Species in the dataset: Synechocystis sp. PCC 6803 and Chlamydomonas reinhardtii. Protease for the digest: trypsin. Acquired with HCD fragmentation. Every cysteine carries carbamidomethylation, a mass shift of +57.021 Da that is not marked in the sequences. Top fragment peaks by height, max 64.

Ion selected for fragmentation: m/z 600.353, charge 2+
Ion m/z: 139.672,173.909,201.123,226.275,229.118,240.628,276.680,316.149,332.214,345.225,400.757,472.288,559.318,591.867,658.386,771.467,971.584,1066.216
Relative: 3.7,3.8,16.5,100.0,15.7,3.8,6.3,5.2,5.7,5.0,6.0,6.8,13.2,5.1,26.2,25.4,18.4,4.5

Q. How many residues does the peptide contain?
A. The peptide has 11 residues.

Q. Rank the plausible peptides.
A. VESLLVSPISR
Certainty: confident

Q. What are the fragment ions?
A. 472.29 [y4], 559.32 [y5], 658.39 [y6], 771.47 [y7], 971.58 [y9], 229.12 [b2], 316.15 [b3], 201.12 [a2]

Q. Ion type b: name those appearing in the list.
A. b2 and b3.

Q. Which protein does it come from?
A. RNA helicase (CHLRE_03g182950v5, A0A2K3DXU4, Chlamydomonas reinhardtii), residues 362 to 372.

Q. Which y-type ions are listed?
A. y4, y5, y6, y7 and y9.